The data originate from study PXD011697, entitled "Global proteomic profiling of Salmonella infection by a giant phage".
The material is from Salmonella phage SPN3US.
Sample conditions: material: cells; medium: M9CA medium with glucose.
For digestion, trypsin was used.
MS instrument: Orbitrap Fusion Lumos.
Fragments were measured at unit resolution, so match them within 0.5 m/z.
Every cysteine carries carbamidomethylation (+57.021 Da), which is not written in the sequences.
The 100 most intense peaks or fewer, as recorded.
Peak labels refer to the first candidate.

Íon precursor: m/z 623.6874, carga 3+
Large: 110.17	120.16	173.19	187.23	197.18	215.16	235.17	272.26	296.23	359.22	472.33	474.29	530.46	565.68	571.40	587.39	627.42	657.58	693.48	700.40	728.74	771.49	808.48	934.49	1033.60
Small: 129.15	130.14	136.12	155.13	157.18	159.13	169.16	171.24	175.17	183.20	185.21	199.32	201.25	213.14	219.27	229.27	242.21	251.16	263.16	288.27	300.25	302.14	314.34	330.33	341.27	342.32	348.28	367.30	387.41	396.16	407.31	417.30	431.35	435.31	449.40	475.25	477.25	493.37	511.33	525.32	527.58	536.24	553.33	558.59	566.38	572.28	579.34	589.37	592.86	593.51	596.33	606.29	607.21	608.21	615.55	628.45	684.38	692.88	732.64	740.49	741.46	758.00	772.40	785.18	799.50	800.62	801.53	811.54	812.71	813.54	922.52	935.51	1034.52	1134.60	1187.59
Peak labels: y1 +R (175.17); y2 +I (288.27); y3 +E (417.30); y4 +I (530.46); y5 +P (627.42); y6 +L (740.49); y7 +A (811.54); y11²⁺ (589.37); b4 (407.31); a2 (129.15); a3 (242.21); b2 or y1-H2O (157.18); H immonium (110.17); W immonium (159.13)
Peptide: GVIHWVSAAHALPIEIR [0.90]
Mass error: -0.9 ppm
Matched intensity: 12%
Cleavages seen: 9 of 16
Order not fixed by the main ion series: G1-H4, W5-V6, S7-H10